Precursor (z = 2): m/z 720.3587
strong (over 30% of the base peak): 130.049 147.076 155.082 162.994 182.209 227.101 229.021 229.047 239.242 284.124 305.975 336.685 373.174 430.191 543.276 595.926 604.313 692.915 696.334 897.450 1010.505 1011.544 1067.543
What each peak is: y1-NH3 = 130.049, y1 = 147.076, internal GPE = 284.124, y3 = 373.174, y4 = 430.191, y5 = 543.276, b9 = 897.450, b11 = 1067.543
Peptide candidates:
#1 KGAEPSQQALGPEQ, probability 90%
Chemical formula: C60H98N18O23 | Calculated mass: 1438.7052 Da | Mass error: -1.6 ppm | Matched intensity: 43% | Species: Homo sapiens | Precursor neutral mass: 1438.703 Da | Order taken from the database: K1-A9, P12-E13

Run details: The sample analysed here came from Homo sapiens. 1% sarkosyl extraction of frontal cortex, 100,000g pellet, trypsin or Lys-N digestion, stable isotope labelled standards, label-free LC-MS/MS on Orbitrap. Experimental condition: material: frontal cortex; clinical group: Alzheimer's disease. Digest: Lys-N. Recorded with HCD fragmentation (instrument: Orbitrap Eclipse).